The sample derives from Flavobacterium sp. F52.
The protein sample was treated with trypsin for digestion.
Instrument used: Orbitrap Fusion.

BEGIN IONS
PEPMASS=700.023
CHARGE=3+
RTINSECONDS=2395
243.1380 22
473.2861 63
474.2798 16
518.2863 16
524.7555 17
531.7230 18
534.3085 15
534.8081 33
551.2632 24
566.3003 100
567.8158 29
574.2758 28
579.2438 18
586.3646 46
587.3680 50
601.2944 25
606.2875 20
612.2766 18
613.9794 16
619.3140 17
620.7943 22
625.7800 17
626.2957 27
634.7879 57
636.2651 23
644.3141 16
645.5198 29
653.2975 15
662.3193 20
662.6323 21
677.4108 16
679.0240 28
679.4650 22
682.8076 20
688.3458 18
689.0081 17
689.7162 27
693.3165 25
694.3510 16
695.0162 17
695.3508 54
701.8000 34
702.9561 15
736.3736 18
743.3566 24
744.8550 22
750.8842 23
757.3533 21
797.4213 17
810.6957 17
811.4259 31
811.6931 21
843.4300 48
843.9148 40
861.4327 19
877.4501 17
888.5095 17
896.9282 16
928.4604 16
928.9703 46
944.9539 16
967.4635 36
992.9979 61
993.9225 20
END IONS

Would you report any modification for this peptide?
Yes, as follows: oxidation on M11.

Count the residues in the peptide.
The peptide is 19 residues long.

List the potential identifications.
LEGIWHSGSPM[+15.9949]GMIINAIR
Chance of being right: 0.85
Lower-ranked matches: LEGIWHSGSPMGM[+15.9949]IINAIR (prob. 0.10)
Same sequence; the site is what is uncertain.

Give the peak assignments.
566.3003 is y10(2+), 473.2861 is y4, 992.9979 is y18(2+), 634.7879 is b12(2+), 843.4300 is y15(2+), 586.3646 is y5, 967.4635 is b9, 243.1380 is b2, 606.2875 is b11(2+), 736.3736 is b6, 619.3140 is y17(3+), 625.7800 is b12-18(2+), 694.3510 is p-17(3+), 896.9282 is b17-18(2+), 928.4604 is y17(2+), 534.3085 is y10-64(2+)